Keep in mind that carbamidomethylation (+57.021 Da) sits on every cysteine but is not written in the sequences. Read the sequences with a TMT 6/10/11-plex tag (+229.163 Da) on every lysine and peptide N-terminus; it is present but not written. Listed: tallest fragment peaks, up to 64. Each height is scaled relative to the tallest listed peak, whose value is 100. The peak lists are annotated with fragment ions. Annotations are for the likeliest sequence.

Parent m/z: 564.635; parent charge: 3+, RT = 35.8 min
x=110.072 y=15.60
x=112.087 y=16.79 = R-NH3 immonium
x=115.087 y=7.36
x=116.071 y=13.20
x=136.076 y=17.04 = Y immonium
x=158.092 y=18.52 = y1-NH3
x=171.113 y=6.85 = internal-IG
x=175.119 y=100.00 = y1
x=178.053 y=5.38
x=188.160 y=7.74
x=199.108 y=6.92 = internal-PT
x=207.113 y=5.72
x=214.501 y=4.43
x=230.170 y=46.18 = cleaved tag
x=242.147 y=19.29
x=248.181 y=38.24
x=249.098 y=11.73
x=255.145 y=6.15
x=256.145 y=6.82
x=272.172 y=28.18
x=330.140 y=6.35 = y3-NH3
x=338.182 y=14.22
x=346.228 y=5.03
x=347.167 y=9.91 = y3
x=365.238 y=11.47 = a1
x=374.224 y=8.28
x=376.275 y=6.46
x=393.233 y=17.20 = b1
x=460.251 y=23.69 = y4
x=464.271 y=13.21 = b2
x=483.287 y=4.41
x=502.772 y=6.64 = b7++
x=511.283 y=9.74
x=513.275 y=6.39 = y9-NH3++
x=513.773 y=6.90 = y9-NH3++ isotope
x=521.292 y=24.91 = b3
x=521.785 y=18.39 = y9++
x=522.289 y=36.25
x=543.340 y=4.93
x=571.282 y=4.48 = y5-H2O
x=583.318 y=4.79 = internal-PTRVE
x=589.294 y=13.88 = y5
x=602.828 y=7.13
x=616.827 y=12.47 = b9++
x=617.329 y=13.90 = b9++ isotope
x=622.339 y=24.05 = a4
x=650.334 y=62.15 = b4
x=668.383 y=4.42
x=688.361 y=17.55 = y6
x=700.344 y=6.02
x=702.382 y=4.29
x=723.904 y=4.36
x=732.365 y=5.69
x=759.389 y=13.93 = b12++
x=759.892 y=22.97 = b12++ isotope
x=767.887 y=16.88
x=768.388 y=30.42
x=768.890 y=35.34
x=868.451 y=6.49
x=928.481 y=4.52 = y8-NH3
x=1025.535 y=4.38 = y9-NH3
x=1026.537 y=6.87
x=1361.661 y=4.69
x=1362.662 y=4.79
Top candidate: YAGEPTRVEIGDR
P(correct): 0.99
Mods: only the fixed ones
Elemental formula: C70[13C]4H119N20[15N]O24
Calculated mass: 1690.8841 Da
Intensity explained: 58%
Precursor neutral mass: 1690.883 Da

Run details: The protein sample was treated with trypsin for digestion.